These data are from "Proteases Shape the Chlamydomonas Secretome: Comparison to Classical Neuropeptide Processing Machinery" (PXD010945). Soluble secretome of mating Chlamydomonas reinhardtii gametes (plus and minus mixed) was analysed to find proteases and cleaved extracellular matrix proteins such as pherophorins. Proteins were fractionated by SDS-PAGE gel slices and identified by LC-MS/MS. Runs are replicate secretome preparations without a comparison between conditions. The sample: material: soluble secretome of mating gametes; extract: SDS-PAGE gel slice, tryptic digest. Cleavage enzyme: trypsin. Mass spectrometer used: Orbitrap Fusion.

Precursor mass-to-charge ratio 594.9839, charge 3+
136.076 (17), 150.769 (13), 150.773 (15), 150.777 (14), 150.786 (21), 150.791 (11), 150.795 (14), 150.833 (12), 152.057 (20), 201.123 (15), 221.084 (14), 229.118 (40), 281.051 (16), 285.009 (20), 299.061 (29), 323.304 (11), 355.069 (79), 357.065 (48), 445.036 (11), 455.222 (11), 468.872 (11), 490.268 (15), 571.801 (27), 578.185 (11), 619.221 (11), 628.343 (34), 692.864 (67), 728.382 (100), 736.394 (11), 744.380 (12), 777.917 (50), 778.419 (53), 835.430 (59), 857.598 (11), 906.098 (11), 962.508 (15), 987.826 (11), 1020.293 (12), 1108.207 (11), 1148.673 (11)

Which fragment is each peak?
490.268 y8++
571.801 y9++ +Y
628.343 y10++ +I
692.864 y11++ +E
728.382 y12++ +A
777.917 y13++ +V
835.430 y14++ +D
229.118 b2 +LD
962.508 y8-NH3
201.123 a2
136.076 immonium Y
778.419 y13++ M+1

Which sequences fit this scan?
LDVAEIYSLSTYRPR
Certainty: 99%